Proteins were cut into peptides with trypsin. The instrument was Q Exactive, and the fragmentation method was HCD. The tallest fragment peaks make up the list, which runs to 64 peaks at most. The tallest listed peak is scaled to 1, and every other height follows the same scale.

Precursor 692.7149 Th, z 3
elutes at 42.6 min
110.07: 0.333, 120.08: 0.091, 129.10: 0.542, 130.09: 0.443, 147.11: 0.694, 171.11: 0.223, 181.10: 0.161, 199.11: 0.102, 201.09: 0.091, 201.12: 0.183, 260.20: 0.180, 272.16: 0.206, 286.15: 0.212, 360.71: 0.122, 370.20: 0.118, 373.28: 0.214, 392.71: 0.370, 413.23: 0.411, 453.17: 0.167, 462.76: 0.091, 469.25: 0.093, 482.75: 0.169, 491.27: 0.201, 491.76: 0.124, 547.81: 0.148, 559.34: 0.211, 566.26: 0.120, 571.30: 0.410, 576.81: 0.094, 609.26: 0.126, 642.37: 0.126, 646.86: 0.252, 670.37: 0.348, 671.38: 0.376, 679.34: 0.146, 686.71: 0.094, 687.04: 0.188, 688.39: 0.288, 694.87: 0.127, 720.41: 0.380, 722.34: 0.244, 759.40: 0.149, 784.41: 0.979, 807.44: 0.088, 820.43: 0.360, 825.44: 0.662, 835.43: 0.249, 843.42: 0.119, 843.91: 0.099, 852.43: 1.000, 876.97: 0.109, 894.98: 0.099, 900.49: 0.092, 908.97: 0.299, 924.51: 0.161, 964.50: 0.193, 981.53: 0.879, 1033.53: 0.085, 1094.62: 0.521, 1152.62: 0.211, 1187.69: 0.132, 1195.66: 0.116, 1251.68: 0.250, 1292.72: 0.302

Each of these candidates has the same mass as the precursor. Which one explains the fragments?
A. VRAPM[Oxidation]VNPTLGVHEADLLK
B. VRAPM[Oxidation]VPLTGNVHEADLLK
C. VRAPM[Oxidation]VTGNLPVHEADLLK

A
Count of matched b and y ions: 29 for A, 19 for B and 19 for C.

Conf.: 99%
Peaks accounted for: 147.11 y1, 260.20 y2, 373.28 y3, 559.34 y5, 688.39 y6, 825.44 y7, 413.23 y7 2+, 924.51 y8, 462.76 y8 2+, 981.53 y9, 491.27 y9 2+, 1094.62 y10, 547.81 y10 2+, 1195.66 y11, 1292.72 y12, 646.86 y12 2+, 571.30 b5, 286.15 b5 2+, 670.37 b6, 784.41 b7, 392.71 b7 2+, 491.76 b9 2+, 1152.62 b11, 576.81 b11 2+, 1251.68 b12, 694.87 b13 2+, 759.40 b14 2+, 852.43 b16 2+, 908.97 b17 2+, 129.10 y1-H2O, 130.09 y1-NH3, 807.44 y7-H2O, 120.08 b2-NH3 2+, 720.41 b7-CH4SO, 964.50 b9-H2O, 482.75 b9-H2O 2+, 1187.69 b12-CH4SO, 843.42 b16-H2O 2+, 843.91 b16-NH3 2+, 642.37 a6, 671.38 prec-CH4SO 3+, 686.71 prec-H2O 3+, 687.04 prec-NH3 3+, 171.11 int LG, 181.10 int PT-H2O, 199.11 int PT, 201.09 int EA, 272.16 int TLG, 453.17 int HEAD, 110.07 imm. H